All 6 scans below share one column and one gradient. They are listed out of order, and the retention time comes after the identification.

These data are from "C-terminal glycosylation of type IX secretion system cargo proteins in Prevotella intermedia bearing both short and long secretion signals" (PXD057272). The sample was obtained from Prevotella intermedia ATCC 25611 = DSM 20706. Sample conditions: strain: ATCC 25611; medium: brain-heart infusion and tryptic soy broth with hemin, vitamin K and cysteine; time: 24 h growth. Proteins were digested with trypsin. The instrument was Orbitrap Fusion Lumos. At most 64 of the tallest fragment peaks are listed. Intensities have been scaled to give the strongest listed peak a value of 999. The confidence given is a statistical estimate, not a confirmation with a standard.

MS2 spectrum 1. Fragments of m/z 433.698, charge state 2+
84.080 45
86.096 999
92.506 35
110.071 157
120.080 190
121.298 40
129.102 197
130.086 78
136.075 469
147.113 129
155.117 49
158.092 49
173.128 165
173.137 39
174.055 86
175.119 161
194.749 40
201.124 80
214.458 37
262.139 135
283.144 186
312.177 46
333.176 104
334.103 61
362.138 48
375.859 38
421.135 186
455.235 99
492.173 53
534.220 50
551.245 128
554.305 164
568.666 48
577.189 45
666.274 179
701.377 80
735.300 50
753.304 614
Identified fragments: 84.080 [imm(K-NH3)], 86.096 [imm(L/I)], 129.102 [y1-H2O], 130.086 [y1-NH3], 147.113 [y1], 173.128 [a2], 201.124 [b2], 262.139 [y2], 333.176 [y3], 334.103 [int(DW(+31.99))], 421.135 [int(SDW(+31.99))], 492.173 [int(SDW(+31.99)A)], 534.220 [b4], 551.245 [y4], 666.274 [y5], 735.300 [y6-H2O], 753.304 [y6]
Candidates, best first: {"LSDW(+31.99)ADK": 0.90}
Elution time: 23.2 minutes

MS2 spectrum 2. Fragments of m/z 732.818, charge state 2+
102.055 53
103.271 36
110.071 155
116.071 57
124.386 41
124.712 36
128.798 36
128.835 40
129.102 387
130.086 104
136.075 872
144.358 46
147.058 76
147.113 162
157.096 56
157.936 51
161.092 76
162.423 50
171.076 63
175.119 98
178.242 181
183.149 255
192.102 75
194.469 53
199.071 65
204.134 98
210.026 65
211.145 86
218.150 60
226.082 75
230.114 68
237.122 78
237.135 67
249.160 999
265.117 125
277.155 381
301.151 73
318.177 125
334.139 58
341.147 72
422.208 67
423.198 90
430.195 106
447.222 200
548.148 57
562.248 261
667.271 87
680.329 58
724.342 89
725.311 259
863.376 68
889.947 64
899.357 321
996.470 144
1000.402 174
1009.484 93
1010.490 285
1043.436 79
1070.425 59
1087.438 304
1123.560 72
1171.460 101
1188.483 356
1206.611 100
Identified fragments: 102.055 [imm(E)], 129.102 [y1-H2O], 130.086 [y1-NH3], 136.075 [imm(Y)], 147.113 [y1], 204.134 [y2], 237.122 [int(YT-CO)], 249.160 [a2], 265.117 [int(YT)], 277.155 [b2], 301.151 [y3-NH3], 318.177 [y3], 430.195 [y4-NH3], 447.222 [y4], 562.248 [y5], 667.271 [y11-H2O²⁺], 725.311 [y6], 899.357 [y7], 1000.402 [y8], 1087.438 [y9], 1171.460 [y10-NH3], 1188.483 [y10]
Candidates, best first: {"IYTSTC(+71.04)YDENGK": 0.90}
Elution time: 24.9 minutes

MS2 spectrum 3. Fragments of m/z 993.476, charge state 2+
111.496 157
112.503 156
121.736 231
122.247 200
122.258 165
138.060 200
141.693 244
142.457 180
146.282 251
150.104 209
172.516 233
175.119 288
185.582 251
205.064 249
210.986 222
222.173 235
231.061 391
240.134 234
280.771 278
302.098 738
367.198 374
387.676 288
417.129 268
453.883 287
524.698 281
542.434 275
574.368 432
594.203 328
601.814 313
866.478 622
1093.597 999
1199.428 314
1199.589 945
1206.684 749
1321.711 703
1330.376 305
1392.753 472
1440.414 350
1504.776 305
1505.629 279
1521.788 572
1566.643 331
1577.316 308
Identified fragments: 175.119 [y1], 231.061 [b2], 302.098 [b3], 574.368 [y5], 594.203 [b5], 866.478 [y7], 1093.597 [y9], 1206.684 [y10], 1321.711 [y11], 1392.753 [y12], 1504.776 [y13-NH3], 1521.788 [y13]
Candidates, best first: {"N(+0.98)DAYEADINLYETGLKR": 0.95}
Elution time: 43.2 minutes

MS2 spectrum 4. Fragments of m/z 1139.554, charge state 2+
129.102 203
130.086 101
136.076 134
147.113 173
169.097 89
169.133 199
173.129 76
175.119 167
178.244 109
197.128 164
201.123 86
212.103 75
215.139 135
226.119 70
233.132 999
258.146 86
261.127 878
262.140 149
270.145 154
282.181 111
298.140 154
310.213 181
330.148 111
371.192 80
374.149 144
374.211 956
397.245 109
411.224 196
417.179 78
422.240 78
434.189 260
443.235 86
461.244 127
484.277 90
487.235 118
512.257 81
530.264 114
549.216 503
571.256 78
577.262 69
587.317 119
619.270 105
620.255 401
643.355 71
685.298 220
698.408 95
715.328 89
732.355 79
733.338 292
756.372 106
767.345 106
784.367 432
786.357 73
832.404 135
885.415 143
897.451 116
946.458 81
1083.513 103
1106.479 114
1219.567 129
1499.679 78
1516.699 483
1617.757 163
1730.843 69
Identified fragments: 129.102 [y1-H2O], 130.086 [y1-NH3], 147.113 [y1], 169.097 [int(PA)], 173.129 [int(LS-CO)], 197.128 [b2-CH4SO], 201.123 [int(LS)], 215.139 [int(LT)], 233.132 [a2], 261.127 [b2], 262.140 [y2], 270.145 [int(TPA)], 298.140 [int(PAE)], 310.213 [b3-CH4SO], 374.149 [int(C(+57.02)NV)], 374.211 [b3], 397.245 [b4-CH4SO], 411.224 [int(PAEL)], 434.189 [y4], 443.235 [b4-H2O], 461.244 [b4], 484.277 [b5-CH4SO], 487.235 [int(LC(+57.02)NV)], 530.264 [b5-H2O], 549.216 [y5], 571.256 [int(PAELC(+57.02))], 620.255 [y6], 643.355 [b6-H2O], 685.298 [int(PAELC(+57.02)N)], 698.408 [b7-CH4SO], 715.328 [y7-H2O], 733.338 [y7], 832.404 [y8], 946.458 [y9], 1106.479 [y10], 1219.567 [y11], 1499.679 [y14-NH3], 1516.699 [y14], 1617.757 [y15], 1730.843 [y16]
Candidates, best first: {"M(+15.99)ILSSLTPAELC(+57.02)NVIAN(+0.98)GDDK": 0.99}
Elution time: 51.2 minutes

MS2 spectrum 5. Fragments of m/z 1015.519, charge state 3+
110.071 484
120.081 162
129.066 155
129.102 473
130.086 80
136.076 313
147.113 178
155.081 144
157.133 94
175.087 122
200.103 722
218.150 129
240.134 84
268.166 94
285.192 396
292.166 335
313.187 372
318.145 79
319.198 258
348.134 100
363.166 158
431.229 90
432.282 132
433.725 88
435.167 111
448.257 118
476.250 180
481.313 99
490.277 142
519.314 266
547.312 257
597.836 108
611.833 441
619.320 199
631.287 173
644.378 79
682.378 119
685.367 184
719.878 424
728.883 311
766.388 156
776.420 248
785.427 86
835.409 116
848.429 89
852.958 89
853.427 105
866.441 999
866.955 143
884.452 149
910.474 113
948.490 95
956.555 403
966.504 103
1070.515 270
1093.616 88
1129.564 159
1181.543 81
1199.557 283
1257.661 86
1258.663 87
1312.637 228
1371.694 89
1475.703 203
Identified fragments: 110.071 [imm(H)], 120.081 [imm(F)], 129.066 [b2], 129.102 [y1-H2O], 130.086 [y1-NH3], 136.076 [imm(Y)], 147.113 [y1], 200.103 [b3], 218.150 [y2], 240.134 [int(PAA)], 285.192 [a4], 292.166 [int(YK)], 313.187 [b4], 319.198 [y3], 432.282 [y4], 433.725 [y7-H2O²⁺], 448.257 [a5], 476.250 [b5], 490.277 [int(PAALH)], 519.314 [y5], 547.312 [b11²⁺], 611.833 [b12²⁺], 619.320 [int(PAALHE)], 682.378 [y6], 685.367 [b13²⁺], 719.878 [b14-H2O²⁺], 728.883 [b14²⁺], 776.420 [b15-H2O²⁺], 785.427 [b15²⁺], 866.441 [y7-H2O], 866.955 [b16²⁺], 884.452 [y7], 956.555 [b10], 1070.515 [y9], 1093.616 [b11], 1181.543 [y10-H2O], 1199.557 [y10], 1312.637 [y11], 1475.703 [y12]
Candidates, best first: {"GAAIYKPAALHEFSLYLEGEW(+15.99)YSLTAK": 0.90}
Elution time: 48.2 minutes

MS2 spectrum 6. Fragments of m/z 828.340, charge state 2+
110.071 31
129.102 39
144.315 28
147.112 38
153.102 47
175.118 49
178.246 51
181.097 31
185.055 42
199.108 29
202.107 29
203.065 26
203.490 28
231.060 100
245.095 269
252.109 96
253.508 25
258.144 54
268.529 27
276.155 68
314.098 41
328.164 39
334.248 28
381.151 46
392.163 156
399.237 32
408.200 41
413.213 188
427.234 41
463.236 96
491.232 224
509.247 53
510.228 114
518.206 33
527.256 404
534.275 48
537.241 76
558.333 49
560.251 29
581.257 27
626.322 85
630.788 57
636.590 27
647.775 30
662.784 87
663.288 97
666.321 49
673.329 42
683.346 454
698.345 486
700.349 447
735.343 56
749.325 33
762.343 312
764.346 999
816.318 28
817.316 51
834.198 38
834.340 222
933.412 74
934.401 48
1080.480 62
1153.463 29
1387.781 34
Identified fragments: 110.071 [imm(H)], 129.102 [y1-H2O], 147.112 [y1], 203.065 [a2], 231.060 [b2], 258.144 [y2-H2O], 276.155 [y2], 314.098 [b3-H2O], 381.151 [int(NHE)], 392.163 [int(PM(+15.99)F)], 408.200 [int(GVNH)], 413.213 [y3], 491.232 [int(PM(+15.99)FV)], 509.247 [y4-H2O], 510.228 [y4-NH3], 527.256 [y4], 626.322 [y5], 630.788 [y11-CH4SO²⁺], 662.784 [y11²⁺], 663.288 [y11²⁺+i], 666.321 [y6-NH3], 683.346 [y6], 817.316 [y7-NH3], 834.340 [y7], 933.412 [y8], 1080.480 [y9]
Candidates, best first: {"DDTPM(+15.99)FVC(+47.98)GVNHEK": 0.90}
Elution time: 32.0 minutes